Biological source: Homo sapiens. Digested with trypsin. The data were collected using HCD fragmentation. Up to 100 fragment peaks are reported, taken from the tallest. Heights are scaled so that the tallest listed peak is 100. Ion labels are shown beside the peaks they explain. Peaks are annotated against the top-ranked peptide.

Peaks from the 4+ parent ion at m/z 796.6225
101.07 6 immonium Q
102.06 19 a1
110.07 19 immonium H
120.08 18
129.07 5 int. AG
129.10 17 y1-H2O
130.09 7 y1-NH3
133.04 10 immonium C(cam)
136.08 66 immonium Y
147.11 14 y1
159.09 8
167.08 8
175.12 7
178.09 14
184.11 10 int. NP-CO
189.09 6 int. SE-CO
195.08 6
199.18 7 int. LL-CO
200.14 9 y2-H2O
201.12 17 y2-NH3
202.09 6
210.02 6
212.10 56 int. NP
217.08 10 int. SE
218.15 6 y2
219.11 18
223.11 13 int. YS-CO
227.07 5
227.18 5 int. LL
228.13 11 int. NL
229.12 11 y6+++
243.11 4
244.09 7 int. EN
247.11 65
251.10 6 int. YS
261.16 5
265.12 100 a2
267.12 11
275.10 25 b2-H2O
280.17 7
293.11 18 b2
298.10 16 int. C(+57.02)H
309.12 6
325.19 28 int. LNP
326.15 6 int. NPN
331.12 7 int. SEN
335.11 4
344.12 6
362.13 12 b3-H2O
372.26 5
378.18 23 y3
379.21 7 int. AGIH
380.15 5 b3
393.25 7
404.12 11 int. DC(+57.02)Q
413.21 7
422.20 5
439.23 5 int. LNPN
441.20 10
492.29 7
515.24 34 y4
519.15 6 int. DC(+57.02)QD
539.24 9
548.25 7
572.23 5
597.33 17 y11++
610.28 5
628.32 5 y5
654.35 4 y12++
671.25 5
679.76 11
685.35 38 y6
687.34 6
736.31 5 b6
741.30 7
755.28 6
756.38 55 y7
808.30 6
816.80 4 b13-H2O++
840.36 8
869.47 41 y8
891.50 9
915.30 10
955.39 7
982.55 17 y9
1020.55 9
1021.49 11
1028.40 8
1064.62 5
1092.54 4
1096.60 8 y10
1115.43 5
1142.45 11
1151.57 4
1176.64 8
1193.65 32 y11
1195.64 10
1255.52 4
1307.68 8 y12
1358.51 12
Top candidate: (+42.01)-SYSENLC(+57.02)HVDC(+57.02)QDLLNPNLLAGIHC(+57.02)AK
Assignment confidence: 99%
Other candidates: none
Formula: C134H211N39O45S3; Precursor error: +0.8 ppm; Bond coverage: 15 of 26; Neutral mass: 3182.461 Da; Order not shown by the fragments: S1-Y2, E4-L6, C7-L15